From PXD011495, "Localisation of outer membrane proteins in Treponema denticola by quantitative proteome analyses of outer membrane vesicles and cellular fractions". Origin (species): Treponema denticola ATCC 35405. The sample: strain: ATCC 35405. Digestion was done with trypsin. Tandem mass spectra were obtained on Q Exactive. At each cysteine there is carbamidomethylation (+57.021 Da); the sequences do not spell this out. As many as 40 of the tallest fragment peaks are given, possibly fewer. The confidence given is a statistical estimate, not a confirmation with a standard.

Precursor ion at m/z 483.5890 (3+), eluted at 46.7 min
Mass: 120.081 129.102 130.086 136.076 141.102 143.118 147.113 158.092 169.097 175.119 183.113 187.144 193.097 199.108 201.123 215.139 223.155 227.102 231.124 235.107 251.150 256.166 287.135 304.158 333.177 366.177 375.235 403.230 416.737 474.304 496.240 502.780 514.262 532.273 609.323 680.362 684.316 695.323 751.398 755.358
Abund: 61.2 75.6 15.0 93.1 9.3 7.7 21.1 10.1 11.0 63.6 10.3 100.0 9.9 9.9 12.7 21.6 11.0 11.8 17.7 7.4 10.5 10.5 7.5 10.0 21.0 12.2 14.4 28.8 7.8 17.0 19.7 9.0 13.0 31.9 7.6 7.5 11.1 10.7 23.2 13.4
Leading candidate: IKHIDFYEVER (secure)
Modifications: none; Intensity explained: 38%; Backbone bonds with an ion: 4 of 10
Peak assignments: 120.081 immonium F, 136.076 immonium Y, 158.092 y1-NH3+, 175.119 y1+, 287.135 y2-NH3+, 304.158 y2+, 366.177 int. HID, 403.230 y3+, 514.262 y4-H2O+, 532.273 y4+